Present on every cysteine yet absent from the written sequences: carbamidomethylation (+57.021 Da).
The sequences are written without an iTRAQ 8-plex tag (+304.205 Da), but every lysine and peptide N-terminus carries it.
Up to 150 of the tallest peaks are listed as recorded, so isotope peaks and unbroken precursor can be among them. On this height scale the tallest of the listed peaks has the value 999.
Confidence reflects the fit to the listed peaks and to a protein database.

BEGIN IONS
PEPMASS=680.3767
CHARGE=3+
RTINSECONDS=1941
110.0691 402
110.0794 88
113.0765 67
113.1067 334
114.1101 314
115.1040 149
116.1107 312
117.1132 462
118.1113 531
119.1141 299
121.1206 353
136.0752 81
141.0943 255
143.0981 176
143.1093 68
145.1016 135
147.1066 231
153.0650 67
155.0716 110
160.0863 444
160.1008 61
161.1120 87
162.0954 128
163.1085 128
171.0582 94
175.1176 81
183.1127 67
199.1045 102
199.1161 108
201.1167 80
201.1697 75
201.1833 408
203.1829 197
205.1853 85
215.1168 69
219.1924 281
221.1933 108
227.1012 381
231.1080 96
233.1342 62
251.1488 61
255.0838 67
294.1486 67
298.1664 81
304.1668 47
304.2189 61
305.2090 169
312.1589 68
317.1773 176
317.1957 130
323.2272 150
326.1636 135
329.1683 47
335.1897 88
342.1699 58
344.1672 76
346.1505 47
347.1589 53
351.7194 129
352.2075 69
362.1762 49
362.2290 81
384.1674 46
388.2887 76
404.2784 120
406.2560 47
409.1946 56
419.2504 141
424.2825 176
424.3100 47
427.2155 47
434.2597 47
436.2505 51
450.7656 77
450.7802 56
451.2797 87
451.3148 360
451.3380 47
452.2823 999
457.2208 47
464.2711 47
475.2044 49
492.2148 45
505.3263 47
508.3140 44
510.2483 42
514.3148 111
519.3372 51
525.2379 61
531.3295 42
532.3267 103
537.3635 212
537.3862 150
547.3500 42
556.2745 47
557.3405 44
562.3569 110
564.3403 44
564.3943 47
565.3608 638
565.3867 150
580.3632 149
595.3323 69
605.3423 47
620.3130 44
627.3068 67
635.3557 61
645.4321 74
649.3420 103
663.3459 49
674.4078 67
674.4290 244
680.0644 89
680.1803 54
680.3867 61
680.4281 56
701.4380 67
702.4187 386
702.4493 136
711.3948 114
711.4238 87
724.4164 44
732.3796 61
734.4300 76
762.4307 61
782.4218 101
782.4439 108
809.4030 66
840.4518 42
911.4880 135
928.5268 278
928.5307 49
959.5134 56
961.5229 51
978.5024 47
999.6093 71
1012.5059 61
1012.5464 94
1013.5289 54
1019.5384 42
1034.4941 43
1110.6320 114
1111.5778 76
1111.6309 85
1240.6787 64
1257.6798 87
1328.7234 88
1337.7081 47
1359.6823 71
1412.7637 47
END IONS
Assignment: FLHPEVTEAMEK
Estimated confidence: 99%
Chemical formula: C78[13C]14H147N21[15N]2O26S; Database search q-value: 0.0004
Annotation: imm H at 110.0691; tag reporter at 113.1067; tag reporter at 114.1101; tag reporter at 115.1040; tag reporter at 116.1107; tag reporter at 117.1132; tag reporter at 118.1113; tag reporter at 119.1141; tag reporter at 121.1206; b3²⁺ at 351.7194; a1 at 424.2825; y1 at 451.3148; b1 at 452.2823; a2 at 537.3635; b2-H2O at 547.3500; y2-H2O at 562.3569; b2 at 565.3608; y2 at 580.3632; a3 at 674.4290; b3 at 702.4187; y3 at 711.3948; y4 at 782.4439; y5 at 911.4880; b5 at 928.5268; y6 at 1012.5464; b7-H2O at 1110.6320; y7 at 1111.5778; b7-H2O isotope at 1111.6309; b8 at 1257.6798; b9 at 1328.7234; y9 at 1337.7081

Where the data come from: The sample material stems from Mus musculus. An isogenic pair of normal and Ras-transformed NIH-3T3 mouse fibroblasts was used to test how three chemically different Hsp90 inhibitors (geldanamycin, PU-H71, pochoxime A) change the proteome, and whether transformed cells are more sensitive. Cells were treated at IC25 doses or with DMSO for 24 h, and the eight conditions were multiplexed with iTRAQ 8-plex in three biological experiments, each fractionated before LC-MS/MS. Sample conditions: material: cultured fibroblast cells; time: 24 h treatment; medium: DMEM with 10% fetal bovine serum; mixed in run: normal NIH-3T3 and Ras-transformed NIH-3T3 cells treated with vehicle (DMSO), geldanamycin, PU-H71 or pochoxime A. Digestion protease: trypsin. Which instrument? TripleTOF 5600.